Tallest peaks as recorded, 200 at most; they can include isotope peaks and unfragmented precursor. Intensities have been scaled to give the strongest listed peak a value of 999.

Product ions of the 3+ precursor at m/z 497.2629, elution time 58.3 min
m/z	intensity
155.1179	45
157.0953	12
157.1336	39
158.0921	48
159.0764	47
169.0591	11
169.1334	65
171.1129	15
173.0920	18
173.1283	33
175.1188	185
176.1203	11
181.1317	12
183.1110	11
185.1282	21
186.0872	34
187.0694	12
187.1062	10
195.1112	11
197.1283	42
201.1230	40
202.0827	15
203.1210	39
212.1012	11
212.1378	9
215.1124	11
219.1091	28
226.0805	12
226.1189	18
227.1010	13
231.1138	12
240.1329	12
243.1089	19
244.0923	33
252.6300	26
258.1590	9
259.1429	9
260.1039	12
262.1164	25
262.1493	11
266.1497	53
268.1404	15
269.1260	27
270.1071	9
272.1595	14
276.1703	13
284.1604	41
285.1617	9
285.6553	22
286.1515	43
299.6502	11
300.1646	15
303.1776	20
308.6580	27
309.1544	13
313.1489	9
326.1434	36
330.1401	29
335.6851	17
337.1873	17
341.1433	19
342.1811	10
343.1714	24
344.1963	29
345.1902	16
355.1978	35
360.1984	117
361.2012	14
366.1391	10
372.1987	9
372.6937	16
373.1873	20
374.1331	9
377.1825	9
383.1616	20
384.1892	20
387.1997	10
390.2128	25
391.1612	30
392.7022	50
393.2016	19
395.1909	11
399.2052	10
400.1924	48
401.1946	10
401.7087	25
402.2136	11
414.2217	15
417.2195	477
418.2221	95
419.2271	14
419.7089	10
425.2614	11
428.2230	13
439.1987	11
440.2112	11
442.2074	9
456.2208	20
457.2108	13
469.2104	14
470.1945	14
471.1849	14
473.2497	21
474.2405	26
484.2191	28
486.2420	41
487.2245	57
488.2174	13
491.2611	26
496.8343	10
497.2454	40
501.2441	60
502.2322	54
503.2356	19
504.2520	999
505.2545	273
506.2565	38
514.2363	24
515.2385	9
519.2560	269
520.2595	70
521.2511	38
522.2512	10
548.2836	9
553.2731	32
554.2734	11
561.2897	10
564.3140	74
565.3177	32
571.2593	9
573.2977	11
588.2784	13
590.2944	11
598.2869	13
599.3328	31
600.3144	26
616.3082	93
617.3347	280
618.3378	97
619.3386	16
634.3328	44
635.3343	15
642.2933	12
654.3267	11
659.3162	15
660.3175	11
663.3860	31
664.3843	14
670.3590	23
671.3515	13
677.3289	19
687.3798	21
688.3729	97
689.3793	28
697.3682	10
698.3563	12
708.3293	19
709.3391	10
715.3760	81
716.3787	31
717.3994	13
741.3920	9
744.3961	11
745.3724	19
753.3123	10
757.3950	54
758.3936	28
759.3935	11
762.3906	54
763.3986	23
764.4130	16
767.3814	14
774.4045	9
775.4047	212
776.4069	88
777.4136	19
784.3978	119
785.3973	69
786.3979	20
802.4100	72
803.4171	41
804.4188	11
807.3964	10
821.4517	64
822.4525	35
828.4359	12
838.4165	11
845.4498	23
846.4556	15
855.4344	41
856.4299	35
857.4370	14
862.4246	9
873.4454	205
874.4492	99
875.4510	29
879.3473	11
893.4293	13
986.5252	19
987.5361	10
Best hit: KFNEPVSALSGGQR
Confidence: confident
Modifications: none
Calculated monoisotopic mass: 1488.7685 Da
Precursor mass error: -1.1 ppm
Share of listed intensity explained: 77%
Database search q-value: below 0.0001
From protein: Xylose ABC transporter, ATP-binding protein (xylG, Q5LV39)
Organism: Ruegeria pomeroyi
Precursor neutral mass: 1488.767 Da
Order not fixed by the main ion series: K1-F2
What each peak is:
- y5, 504.2520
- y4, 417.2195
- y6, 617.3347
- y5 isotope, 505.2545
- b4, 519.2560
- y8, 775.4047
- b8, 873.4454
- y1, 175.1188
- b7-18, 784.3978
- y3, 360.1984
- b8 isotope, 874.4492
- y7, 688.3729
- y6 isotope, 618.3378
- y4 isotope, 418.2221
- b5, 616.3082
- y8 isotope, 776.4069
- b6, 715.3760
- b7, 802.4100
- b4 isotope, 520.2595
- b7-18 isotope, 785.3973
- int(PV-28), 169.1334
- b4-18, 501.2441
- y5-17, 487.2245
- b4-17, 502.2322
- y8-18, 757.3950
- int(PVS-18), 266.1497
- b7-18^2, 392.7022
- y4-17, 400.1924
- y1-17, 158.0921
- int(SA), 159.0764
- y2-17, 286.1515
- int(PV), 197.1283
- y5-18, 486.2420
- int(PVS), 284.1604
- b7 isotope, 803.4171
- b8-18, 855.4344
- int(LS), 201.1230
- int(AL-28), 157.1336
- y5 2nd isotope, 506.2565
- int(PVSA), 355.1978
- int(GQ), 186.0872
- int(NE), 244.0923
- int(LS-28), 173.1283
- b6 isotope, 716.3787
- int(FNE), 391.1612
- b8 2nd isotope, 875.4510
- int(SGGQ), 330.1401
- y7 isotope, 689.3793
- y8-18 isotope, 758.3936
- b5^2, 308.6580
- y5^2, 252.6300
- y6-17, 600.3144
- precursor-18^3, 491.2611
- int(FN), 262.1164
- b7^2, 401.7087
- b3, 390.2128
- y3-17, 343.1714
- a8, 845.4498
- y7-18, 670.3590
- int(AL), 185.1282
- a6, 687.3798
- y2, 303.1776
- b3-17, 373.1873
- b7-18 2nd isotope, 786.3979
- int(GGQ), 243.1089
- int(NEP), 341.1433
- b4-17 isotope, 503.2356
- b9, 986.5252
- b7-18^2 isotope, 393.2016
- y8 2nd isotope, 777.4136
- y7-18^2, 335.6851
- y6 2nd isotope, 619.3386
- a8 isotope, 846.4556
- y6-18^2, 300.1646
- int(SGG), 202.0827
- y3 isotope, 361.2012
- int(SAL), 272.1595
- y4 2nd isotope, 419.2271
- b8-18^2, 428.2230
- b2, 276.1703
- y7-17, 671.3515
- int(EP), 227.1010
- int(NE-18), 226.0805
- b6-17, 698.3563
- int(LS-18), 183.1110
- int(NEPV), 440.2112
- b5-18^2, 299.6502
- y1 isotope, 176.1203
- b7 2nd isotope, 804.4188
- b7^2 isotope, 402.2136
- y8-18 2nd isotope, 759.3935
- b9 isotope, 987.5361
- b6-18, 697.3682
- int(VS), 187.1062
- y4-17 isotope, 401.1946
- b2-18, 258.1590
- b3-18, 372.1987
- int(PVS) isotope, 285.1617
- b2-17, 259.1429

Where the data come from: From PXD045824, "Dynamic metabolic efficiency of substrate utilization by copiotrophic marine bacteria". Organisms in this study: Alteromonas macleodii and Ruegeria pomeroyi DSS-3. Digestion protease: trypsin. Instrument | Orbitrap Fusion.